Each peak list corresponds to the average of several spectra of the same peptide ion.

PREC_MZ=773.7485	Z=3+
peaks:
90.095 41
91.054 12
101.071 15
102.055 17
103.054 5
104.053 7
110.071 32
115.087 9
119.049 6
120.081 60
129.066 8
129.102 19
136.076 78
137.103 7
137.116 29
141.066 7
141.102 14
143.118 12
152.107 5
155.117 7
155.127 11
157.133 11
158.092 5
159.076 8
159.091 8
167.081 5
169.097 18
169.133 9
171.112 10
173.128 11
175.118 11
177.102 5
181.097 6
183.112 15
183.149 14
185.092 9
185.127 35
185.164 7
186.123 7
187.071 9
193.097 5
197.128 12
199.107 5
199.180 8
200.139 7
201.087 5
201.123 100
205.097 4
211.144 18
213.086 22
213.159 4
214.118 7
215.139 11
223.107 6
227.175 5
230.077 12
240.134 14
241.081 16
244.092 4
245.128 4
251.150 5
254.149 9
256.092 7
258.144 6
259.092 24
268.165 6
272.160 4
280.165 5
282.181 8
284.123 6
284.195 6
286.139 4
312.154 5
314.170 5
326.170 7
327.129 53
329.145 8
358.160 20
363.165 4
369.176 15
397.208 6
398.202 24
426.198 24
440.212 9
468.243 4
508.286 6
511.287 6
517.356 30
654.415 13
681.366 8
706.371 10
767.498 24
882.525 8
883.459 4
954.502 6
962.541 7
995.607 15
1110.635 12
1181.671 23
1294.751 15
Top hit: DLEEIPDNVIADLDIHPVK[Label:13C(6)15N(2)]R[Label:13C(6)15N(4)]
Conf.: almost certain, 99%
Other possibilities: none in contention
Mods: a heavy SILAC label on K19 and a heavy SILAC label on R20
Chemical formula: C89[13C]12H165N21[15N]6O34
Calculated monoisotopic mass: 2318.2237 Da
Protein match: Lon protease (lon, P0A9M0)
Protein positions: 743-762
Taxon: Escherichia coli
Explained peaks: y1+ 185.127, y4+ 517.356, y5+ 654.415, y6+ 767.498, y7+ 882.525, y8+ 995.607, y9+ 1110.635, y10+ 1181.671, y11+ 1294.751, b3+ 358.160, a2+ 201.123, int VIA 284.195, int IPD 326.170, int PDN 327.129, int DNV 329.145, int PDNV 426.198, int IPDN 440.212, imm(E) 102.055, imm(H) 110.071

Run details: The sample comes from Escherichia coli. The technique used to fragment the peptides was HCD.